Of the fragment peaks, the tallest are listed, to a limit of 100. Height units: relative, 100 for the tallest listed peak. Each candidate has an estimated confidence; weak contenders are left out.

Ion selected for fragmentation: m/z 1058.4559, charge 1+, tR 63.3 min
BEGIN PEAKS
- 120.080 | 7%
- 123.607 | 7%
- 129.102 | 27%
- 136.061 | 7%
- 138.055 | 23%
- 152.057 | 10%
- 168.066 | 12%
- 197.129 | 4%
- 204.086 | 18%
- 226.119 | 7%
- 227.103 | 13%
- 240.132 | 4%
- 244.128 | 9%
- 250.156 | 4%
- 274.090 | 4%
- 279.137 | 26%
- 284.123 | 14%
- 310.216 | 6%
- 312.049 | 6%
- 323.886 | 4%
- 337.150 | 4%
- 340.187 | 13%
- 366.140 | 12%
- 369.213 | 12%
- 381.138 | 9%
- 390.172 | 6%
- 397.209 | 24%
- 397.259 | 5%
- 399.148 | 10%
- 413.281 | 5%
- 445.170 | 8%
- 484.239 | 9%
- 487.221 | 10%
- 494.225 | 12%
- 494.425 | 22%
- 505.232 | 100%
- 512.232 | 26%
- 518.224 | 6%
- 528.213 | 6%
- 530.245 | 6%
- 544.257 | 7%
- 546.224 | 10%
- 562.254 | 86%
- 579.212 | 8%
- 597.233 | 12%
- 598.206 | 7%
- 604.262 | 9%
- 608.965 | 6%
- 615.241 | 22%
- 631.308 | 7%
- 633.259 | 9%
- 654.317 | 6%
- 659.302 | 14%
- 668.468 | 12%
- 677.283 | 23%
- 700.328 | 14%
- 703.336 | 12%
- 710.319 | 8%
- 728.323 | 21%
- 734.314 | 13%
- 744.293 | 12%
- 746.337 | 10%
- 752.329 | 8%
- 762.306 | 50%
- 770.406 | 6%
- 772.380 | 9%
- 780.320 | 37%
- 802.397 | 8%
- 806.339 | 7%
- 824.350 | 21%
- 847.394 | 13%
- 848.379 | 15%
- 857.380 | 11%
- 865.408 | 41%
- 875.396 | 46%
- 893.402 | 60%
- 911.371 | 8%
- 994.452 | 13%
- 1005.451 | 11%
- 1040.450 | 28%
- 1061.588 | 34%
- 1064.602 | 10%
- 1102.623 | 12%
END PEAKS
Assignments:
279.137: y2+
505.232: y4+
562.254: y5+
677.283: y6+
824.350: y7+
780.320: b7+
893.402: b8+
390.172: y3-H2O+
487.221: y4-H2O+
806.339: y7-H2O+
762.306: b7-H2O+
875.396: b8-H2O+
752.329: a7+
865.408: a8+
994.452: prec-CH4SO+
227.103: int PE
284.123: int GPE
340.187: int PEI
397.209: int GPEI
399.148: int DGPE
120.080: imm(F)
Proposed peptide: FSFDGPEIM[+15.9949]
Conf.: 99%
PTMs: oxidation on M9
Chemical formula: C48H67N9O16S
Theoretical neutral mass: 1057.4426 Da
Mass error: +5.6 ppm
Matched intensity: 48%
Bonds covered: 6 of 8
Source protein: Nucleosome assembly protein 1-like 1 (NAP1L1, P55209)
Position in protein: 245-253
Precursor neutral mass: 1057.449 Da
Residues the ladder does not order: F1-S2, P6-E7

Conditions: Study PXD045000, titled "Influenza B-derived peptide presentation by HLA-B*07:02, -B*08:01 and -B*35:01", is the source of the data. Species sampled: Homo sapiens. Recorded for this sample: strain: C1R.B*35:01; material: B-lymphoblastoid cells; genotype: transfected with HLA-B*35:01; treatment: uninfected; extract: HLA class I peptides immunopurified with W6/32 antibody; fraction: pool 8. Keep in mind that nobody digested this sample with a protease before measuring it. MS instrument: Q Exactive.